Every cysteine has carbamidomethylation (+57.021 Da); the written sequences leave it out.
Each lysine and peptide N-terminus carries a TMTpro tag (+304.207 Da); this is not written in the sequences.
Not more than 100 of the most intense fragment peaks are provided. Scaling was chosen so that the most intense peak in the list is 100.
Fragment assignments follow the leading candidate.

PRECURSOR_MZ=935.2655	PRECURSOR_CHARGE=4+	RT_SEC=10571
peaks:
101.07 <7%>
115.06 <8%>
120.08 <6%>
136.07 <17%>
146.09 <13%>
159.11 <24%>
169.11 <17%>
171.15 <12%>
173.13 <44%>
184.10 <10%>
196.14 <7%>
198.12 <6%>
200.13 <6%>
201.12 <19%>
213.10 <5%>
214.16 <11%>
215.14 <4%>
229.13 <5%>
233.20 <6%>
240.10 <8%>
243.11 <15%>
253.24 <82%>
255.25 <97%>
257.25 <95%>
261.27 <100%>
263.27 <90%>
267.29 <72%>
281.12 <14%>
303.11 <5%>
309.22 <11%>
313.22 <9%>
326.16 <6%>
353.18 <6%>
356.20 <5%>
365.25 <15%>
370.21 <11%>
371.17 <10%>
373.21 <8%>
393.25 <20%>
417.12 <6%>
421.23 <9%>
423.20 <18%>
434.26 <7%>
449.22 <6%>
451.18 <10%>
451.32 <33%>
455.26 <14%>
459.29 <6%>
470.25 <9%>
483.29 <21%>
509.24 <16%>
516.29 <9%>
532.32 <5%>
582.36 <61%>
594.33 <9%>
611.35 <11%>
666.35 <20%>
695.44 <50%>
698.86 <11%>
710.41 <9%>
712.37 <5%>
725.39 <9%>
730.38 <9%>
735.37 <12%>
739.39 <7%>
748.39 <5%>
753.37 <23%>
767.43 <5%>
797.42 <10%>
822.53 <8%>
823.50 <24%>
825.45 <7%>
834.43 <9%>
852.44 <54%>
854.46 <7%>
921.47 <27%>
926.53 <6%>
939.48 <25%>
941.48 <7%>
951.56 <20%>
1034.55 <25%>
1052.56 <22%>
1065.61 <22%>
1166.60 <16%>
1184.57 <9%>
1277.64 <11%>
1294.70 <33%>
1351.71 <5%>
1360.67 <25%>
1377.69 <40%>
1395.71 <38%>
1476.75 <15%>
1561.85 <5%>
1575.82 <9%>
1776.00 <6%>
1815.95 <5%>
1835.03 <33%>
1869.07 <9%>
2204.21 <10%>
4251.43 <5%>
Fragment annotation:
582.36: y2
852.44: b5
695.44: y3
1377.69: b10-18
1395.71: b10
451.32: y1
921.47: b6-18
939.48: b6
1034.55: b7-18
823.50: y4
753.37: b4
1065.61: y6
1052.56: b7
483.29: internal LQQL
951.56: y5
666.35: b3
1166.60: b8
1476.75: b11-18
735.37: b4-18
1277.64: b9-17
370.21: internal QLQ
371.17: internal NQQ
2204.21: b17
1575.82: b12-18
834.43: b5-18
101.07: immonium Q
434.26: b1
1776.00: y12
Ranking:
1. ETMSVSLNQTVVQLQQLLQEVNQQLMK - 99%
Mods: only the fixed ones | Error: -0.6 ppm | Cleavages seen: 16 of 26 | Order taken from the database: T2-M3, Q9-T10, V11-Q15, Q16-L17, L18-V21

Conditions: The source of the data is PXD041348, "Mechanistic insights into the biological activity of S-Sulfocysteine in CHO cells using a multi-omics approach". Source organism: Cricetulus griseus. The sample: run type: fraction series; strain: CHO-K1 GS; material: cells; extract: tryptic peptides, high pH reversed-phase fraction; fraction: fraction 4. Proteolysis was carried out with trypsin. What were the spectra measured on? timsTOF Pro.